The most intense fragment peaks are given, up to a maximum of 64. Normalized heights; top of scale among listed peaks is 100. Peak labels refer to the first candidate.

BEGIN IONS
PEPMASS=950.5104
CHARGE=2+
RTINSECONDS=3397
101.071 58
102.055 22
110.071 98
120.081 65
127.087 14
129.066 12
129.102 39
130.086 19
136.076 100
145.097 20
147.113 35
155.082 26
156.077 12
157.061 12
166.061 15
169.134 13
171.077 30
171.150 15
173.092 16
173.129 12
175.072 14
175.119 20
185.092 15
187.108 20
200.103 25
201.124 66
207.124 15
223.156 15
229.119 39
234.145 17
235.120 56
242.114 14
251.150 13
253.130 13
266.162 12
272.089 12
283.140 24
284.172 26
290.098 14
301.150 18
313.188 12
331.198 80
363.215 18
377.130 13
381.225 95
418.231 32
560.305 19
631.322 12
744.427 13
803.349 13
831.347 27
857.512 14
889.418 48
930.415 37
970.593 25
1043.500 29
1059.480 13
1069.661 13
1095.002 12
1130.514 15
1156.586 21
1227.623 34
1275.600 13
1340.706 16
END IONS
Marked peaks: 101.071 [Imm-Q] | 110.071 [Imm-H] | 120.081 [Imm-F] | 129.102 [y1-H2O] | 130.086 [y1-NH3] | 145.097 [a2] | 147.113 [y1] | 155.082 [b2-H2O] | 173.092 [b2] | 185.092 [int(SP)] | 234.145 [y2] | 283.140 [b3-H2O] | 301.150 [b3] | 313.188 [y3-H2O] | 331.198 [y3] | 418.231 [y4] | 560.305 [y6] | 744.427 [y8] | 803.349 [a7] | 831.347 [b7] | 857.512 [y9] | 930.415 [b8] | 970.593 [y10] | 1043.500 [b9] | 1069.661 [y11] | 1156.586 [b10] | 1227.623 [b11] | 1340.706 [b12]
Hits: {"ATQMFDHVILAIAASPSK": "confident"}
Explained intensity: 49%; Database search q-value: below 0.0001; Precursor neutral mass: 1899.006 Da; Residues the ladder does not order: A1-T2, M4-H7

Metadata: The peptides come from proteins digested with trypsin. Note that fragmentation was by HCD.